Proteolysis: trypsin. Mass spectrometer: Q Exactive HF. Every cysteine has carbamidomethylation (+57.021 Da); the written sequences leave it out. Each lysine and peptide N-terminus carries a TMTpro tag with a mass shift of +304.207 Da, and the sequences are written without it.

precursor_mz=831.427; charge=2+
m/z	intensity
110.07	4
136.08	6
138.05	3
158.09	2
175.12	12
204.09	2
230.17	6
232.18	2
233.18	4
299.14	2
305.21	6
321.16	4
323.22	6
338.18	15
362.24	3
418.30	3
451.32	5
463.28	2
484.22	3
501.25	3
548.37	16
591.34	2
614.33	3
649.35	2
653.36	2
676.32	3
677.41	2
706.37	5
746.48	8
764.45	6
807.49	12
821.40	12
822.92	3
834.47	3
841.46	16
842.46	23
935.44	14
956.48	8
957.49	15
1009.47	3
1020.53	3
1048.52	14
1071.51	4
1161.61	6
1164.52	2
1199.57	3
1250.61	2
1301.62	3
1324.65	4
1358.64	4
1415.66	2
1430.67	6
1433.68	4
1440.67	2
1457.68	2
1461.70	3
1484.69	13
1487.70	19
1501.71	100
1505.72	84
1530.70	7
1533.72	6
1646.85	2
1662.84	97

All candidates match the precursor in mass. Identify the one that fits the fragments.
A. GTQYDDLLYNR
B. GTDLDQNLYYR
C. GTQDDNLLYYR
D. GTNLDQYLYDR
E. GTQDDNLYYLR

(C)

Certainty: very high, 99%
Fragment matches: 136.08 imm(Y) | 158.09 y1-NH3 | 175.12 y1 | 305.21 tag ion | 321.16 y2-NH3 | 338.18 y2 | 362.24 b1 | 463.28 b2 | 484.22 y3-NH3 | 501.25 y3 | 591.34 b3 | 614.33 y4 | 706.37 b4 | 821.40 b5 | 822.92 precursor-NH3++ | 841.46 y6 | 935.44 b6 | 956.48 y7 | 1020.53 a7 | 1048.52 b7 | 1071.51 y8 | 1161.61 b8 | 1199.57 y9